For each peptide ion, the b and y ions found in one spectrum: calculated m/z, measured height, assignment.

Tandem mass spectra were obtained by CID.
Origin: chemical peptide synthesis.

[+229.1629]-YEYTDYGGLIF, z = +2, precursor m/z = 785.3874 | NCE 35
279.170, 17 "y2+" | 393.234, 33 "b1+" | 506.297, 50 "y5+" | 522.276, 17 "b2+" | 1064.477, 17 "b6+"
1177.541, 17 "y10+" | 1178.520, 67 "b8+" | 1291.604, 100 "b9+"

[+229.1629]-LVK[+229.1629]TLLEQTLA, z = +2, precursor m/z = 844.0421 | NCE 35
343.254, 3 "b1+" | 442.323, 3 "b2+" | 507.360, 7 "b5++" | 563.902, 13 "b6++" | 628.423, 26 "b7++"
672.919, 1 "y10++" | 674.372, 1 "y6+" | 692.452, 49 "b8++" | 742.976, 100 "b9++" | 787.456, 10 "y7+"
799.581, 47 "b3+" | 900.628, 2 "b4+" | 1013.712, 5 "b5+" | 1126.796, 6 "b6+" | 1245.762, 2 "y9+"
1255.839, 6 "b7+" | 1344.830, 2 "y10+" | 1383.898, 1 "b8+"

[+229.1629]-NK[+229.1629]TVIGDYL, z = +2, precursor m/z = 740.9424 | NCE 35
451.297, 12 "b4++" | 507.839, 13 "b5++" | 536.350, 4 "b6++" | 593.863, 100 "b7++" | 675.395, 14 "b8++"
802.519, 1 "b3+" | 901.587, 3 "b4+" | 1014.671, 2 "b5+" | 1186.720, 1 "b7+"

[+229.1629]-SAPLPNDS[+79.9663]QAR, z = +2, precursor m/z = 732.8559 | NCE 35
246.156, 5 "y2+" | 317.202, 24 "b1+" | 328.624, 2 "y5++" | 374.215, 23 "y3+" | 385.645, 1 "y6++"
388.239, 47 "b2+" | 434.171, 5 "y7++" | 485.292, 7 "b3+" | 490.714, 7 "y8++" | 539.240, 4 "y9++"
541.213, 49 "y4+" | 574.758, 3 "y10++" | 598.376, 100 "b4+" | 656.240, 12 "y5+" | 695.429, 13 "b5+"
770.283, 11 "y6+" | 809.472, 7 "b6+" | 867.336, 57 "y7+" | 924.499, 76 "b7+" | 980.420, 20 "y8+"
1077.472, 31 "y9+" | 1091.497, 3 "b8+" | 1148.510, 14 "y10+" | 1290.593, 13 "b10+"

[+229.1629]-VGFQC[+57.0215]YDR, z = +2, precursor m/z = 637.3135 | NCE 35
290.146, 1 "y2+" | 329.239, 20 "b1+" | 386.260, 8 "b2+" | 453.209, 4 "y3+" | 533.328, 15 "b3+"
613.240, 5 "y4+" | 661.387, 22 "b4+" | 741.298, 6 "y5+" | 821.418, 17 "b5+" | 888.367, 5 "y6+"
945.388, 59 "y7+" | 984.481, 11 "b6+" | 1099.508, 100 "b7+"

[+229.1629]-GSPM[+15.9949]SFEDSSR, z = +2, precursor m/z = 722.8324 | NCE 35
349.183, 100 "y3+" | 374.224, 17 "b2+" | 464.210, 33 "y4+" | 981.455, 33 "b7+" | 1096.482, 67 "b8+"

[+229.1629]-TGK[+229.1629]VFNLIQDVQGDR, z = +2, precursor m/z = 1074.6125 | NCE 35
331.218, 2 "b1+" | 347.167, 1 "y3+" | 475.226, 5 "y4+" | 574.294, 89 "y5+" | 609.884, 6 "b7++"
666.426, 6 "b8++" | 689.321, 9 "y6+" | 730.456, 3 "b9++" | 745.497, 24 "b3+" | 787.969, 14 "b10++"
817.380, 13 "y7+" | 837.503, 8 "b11++" | 844.566, 21 "b4+" | 880.996, 5 "y13++" | 901.532, 12 "b12++"
909.507, 18 "y14++" | 930.043, 3 "b13++" | 930.464, 17 "y8+" | 987.557, 33 "b14++" | 991.634, 14 "b5+"
1043.548, 38 "y9+" | 1105.677, 15 "b6+" | 1157.591, 15 "y10+" | 1218.761, 16 "b7+" | 1304.659, 25 "y11+"
1331.845, 25 "b8+" | 1403.728, 15 "y12+" | 1459.904, 12 "b9+" | 1574.931, 100 "b10+" | 1673.999, 9 "b11+"
1760.986, 2 "y13+" | 1802.058, 8 "b12+" | 1818.007, 9 "y14+" | 1859.079, 2 "b13+" | 1974.106, 53 "b14+"

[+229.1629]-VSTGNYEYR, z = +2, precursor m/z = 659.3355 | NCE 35
329.239, 17 "b1+" | 338.182, 85 "y2+" | 416.271, 7 "b2+" | 467.225, 2 "y3+" | 517.318, 5 "b3+"
574.340, 4 "b4+" | 630.288, 3 "y4+" | 688.383, 14 "b5+" | 744.331, 1 "y5+" | 801.353, 6 "y6+"
851.446, 14 "b6+" | 902.400, 7 "y7+" | 980.489, 100 "b7+" | 989.432, 36 "y8+" | 1143.552, 12 "b8+"

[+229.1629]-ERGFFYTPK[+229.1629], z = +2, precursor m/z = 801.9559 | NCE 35
359.213, 11 "b1+" | 360.206, 1 "b4++" | 376.276, 38 "y1+" | 433.740, 2 "b5++" | 473.328, 100 "y2+"
515.314, 20 "b2+" | 516.292, 4 "y6++" | 565.795, 3 "b7++" | 572.335, 4 "b3+" | 574.376, 13 "y3+"
614.322, 13 "b8++" | 622.853, 62 "y8++" | 719.404, 7 "b4+" | 737.440, 14 "y4+" | 866.472, 8 "b5+"
884.508, 9 "y5+" | 1029.536, 15 "b6+" | 1031.576, 5 "y6+" | 1088.598, 28 "y7+" | 1130.583, 34 "b7+"
1227.636, 10 "b8+" | 1244.699, 8 "y8+"

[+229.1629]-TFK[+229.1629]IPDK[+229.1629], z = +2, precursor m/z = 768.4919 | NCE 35
331.218, 8 "b1+" | 376.276, 90 "y1+" | 474.818, 8 "b4++" | 478.286, 4 "b2+" | 491.303, 3 "y2+"
529.852, 6 "y5++" | 580.858, 70 "b6++" | 588.355, 72 "y3+" | 603.387, 22 "y6++" | 701.440, 18 "y4+"
835.544, 46 "b3+" | 948.628, 66 "b4+" | 1058.697, 9 "y5+" | 1160.708, 100 "b6+" | 1205.766, 8 "y6+"

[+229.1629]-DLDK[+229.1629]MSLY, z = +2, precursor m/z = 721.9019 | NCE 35
295.165, 1 "y2+" | 345.197, 19 "b1+" | 458.281, 17 "b2+" | 465.787, 19 "b4++" | 493.265, 3 "y6++"
513.238, 2 "y4+" | 531.307, 22 "b5++" | 549.807, 2 "y7++" | 573.308, 91 "b3+" | 574.823, 100 "b6++"
631.365, 92 "b7++" | 870.496, 74 "y5+" | 930.566, 2 "b4+" | 985.523, 10 "y6+" | 1061.607, 2 "b5+"
1098.607, 19 "y7+" | 1148.639, 2 "b6+"